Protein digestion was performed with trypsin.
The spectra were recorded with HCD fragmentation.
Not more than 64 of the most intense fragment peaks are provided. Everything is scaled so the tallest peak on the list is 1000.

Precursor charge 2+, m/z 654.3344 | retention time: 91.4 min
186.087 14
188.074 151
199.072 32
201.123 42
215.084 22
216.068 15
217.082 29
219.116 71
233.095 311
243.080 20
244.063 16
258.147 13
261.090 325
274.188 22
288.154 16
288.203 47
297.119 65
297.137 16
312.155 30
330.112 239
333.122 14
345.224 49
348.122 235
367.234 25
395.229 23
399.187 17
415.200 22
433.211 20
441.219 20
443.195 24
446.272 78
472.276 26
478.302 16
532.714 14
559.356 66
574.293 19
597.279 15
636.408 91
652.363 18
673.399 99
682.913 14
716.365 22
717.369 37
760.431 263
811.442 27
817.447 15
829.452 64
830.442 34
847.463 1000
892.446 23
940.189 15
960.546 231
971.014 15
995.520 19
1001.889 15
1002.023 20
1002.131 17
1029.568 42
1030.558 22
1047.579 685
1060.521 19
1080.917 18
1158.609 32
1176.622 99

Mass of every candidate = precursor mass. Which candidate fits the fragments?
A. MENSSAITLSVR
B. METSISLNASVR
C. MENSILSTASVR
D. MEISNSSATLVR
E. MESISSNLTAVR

E, peptide MESISSNLTAVR. How many b and y ions does each candidate match? 4 for A, 4 for B, 4 for C, 6 for D and 12 for E.

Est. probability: 0.99
Explained peaks: 274.188 -> y2, 345.224 -> y3, 446.272 -> y4, 559.356 -> y5, 673.399 -> y6, 760.431 -> y7, 847.463 -> y8, 960.546 -> y9, 1047.579 -> y10, 1176.622 -> y11, 261.090 -> b2, 348.122 -> b3, 829.452 -> y8-18, 830.442 -> y8-17, 1029.568 -> y10-18, 1030.558 -> y10-17, 1158.609 -> y11-18, 243.080 -> b2-18, 330.112 -> b3-18, 443.195 -> b4-18, 233.095 -> a2, 199.072 -> internal ES-18, 201.123 -> internal SI, 217.082 -> internal ES, 288.154 -> internal SIS